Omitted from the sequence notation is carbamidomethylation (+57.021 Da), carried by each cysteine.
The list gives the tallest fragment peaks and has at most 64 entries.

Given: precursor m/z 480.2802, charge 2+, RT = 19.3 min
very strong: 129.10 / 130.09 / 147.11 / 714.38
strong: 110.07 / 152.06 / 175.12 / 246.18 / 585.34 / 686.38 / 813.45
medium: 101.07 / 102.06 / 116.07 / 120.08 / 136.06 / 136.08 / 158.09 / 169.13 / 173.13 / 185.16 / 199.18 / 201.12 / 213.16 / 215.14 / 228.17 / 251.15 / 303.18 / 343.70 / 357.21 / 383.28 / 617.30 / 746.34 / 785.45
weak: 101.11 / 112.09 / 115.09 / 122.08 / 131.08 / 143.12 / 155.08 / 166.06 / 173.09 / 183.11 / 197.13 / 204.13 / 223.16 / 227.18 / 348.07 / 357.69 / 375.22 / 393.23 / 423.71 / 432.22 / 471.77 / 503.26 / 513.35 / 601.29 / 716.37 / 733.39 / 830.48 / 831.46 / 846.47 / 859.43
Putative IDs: {"LLRSDEVK": "possible, 50%", "ILRSDEVK": "possible, 50%"}
The sequence fits with Ile and with Leu.
What each peak is, taking the likeliest candidate: Imm-K = 101.11, Imm-E = 102.06, Imm-R-17 = 112.09, y1-18 = 129.10, y1-17 = 130.09, y1 = 147.11, a2 = 199.18, b2 = 227.18, y2-18 = 228.17, y2 = 246.18, y3-18 = 357.21, b6^2+ = 357.69, y3 = 375.22, b3 = 383.28, parent-17^2+ = 471.77, b5 = 585.34, a6 = 686.38, b6 = 714.38, y6 = 733.39, a7 = 785.45, b7 = 813.45, y7 = 846.47
Further peaks fit a co-eluting peptide: VLENAEGAR, charge 2, m/z 479.75; its peaks: y1 = 175.12, b2 = 213.16, y3 = 303.18, y4 = 432.22, y5 = 503.26, y6 = 617.30, y7 = 746.34, y8 = 859.43

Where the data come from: The sample analysed here came from Macrostomum lignano. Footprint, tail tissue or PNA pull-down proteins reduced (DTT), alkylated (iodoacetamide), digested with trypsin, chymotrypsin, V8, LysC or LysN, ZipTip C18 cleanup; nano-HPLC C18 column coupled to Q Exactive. Conditions of this sample: strain: DV1. Proteins were digested with trypsin. MS2 spectra: HCD, acquired on Q Exactive.